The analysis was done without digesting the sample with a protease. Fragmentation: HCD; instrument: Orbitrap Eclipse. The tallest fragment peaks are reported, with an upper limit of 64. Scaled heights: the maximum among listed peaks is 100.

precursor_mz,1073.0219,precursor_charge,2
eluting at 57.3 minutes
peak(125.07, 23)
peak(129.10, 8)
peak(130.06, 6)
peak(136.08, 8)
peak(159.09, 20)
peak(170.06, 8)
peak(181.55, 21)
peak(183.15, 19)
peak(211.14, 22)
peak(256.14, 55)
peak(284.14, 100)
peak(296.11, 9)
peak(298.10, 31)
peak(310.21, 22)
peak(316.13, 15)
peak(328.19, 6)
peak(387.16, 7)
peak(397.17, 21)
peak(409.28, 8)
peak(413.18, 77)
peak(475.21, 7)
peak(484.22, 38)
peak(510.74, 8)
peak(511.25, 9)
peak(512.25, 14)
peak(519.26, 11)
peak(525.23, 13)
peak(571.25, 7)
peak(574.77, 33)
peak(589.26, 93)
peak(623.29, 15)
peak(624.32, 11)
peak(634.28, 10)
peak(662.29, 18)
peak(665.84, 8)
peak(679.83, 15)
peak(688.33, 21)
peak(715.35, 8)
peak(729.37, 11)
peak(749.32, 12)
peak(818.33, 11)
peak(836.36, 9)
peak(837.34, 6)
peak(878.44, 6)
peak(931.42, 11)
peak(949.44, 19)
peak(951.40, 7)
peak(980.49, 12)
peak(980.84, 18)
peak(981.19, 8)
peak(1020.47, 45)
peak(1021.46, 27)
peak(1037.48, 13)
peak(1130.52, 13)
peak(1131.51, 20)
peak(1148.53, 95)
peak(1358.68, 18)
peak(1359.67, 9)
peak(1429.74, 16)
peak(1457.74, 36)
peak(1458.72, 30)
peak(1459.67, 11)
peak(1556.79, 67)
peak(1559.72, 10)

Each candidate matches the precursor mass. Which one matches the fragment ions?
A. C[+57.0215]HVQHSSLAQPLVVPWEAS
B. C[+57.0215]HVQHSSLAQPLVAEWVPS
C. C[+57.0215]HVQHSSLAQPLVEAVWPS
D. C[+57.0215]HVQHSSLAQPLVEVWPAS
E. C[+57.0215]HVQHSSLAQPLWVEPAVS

The answer is C[+57.0215]HVQHSSLAQPLVVPWEAS, option A.

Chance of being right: 0.90
Peaks accounted for: 159.09 is immonium W, 183.15 is int PL-CO, 211.14 is int PL, 256.14 is int PW-CO, 284.14 is int PW, 298.10 is b2+, 310.21 is int PLV, 397.17 is b3+, 409.28 is int PLVV, 413.18 is int PWE, 484.22 is int PWEA, 510.74 is b9++, 511.25 is b9++ isotope, 512.25 is int VPWE, 525.23 is b4+, 571.25 is y5-H2O+, 574.77 is b10++, 589.26 is y5+, 623.29 is b11++, 662.29 is b5+, 679.83 is b12++, 688.33 is y6+, 729.37 is b13++, 749.32 is b6+, 818.33 is b7-H2O+, 836.36 is b7+, 931.42 is b8-H2O+, 949.44 is b8+, 1020.47 is b9+, 1130.52 is b10-H2O+, 1131.51 is b10-NH3+, 1148.53 is b10+, 1358.68 is b12+, 1429.74 is a13+, 1457.74 is b13+, 1556.79 is b14+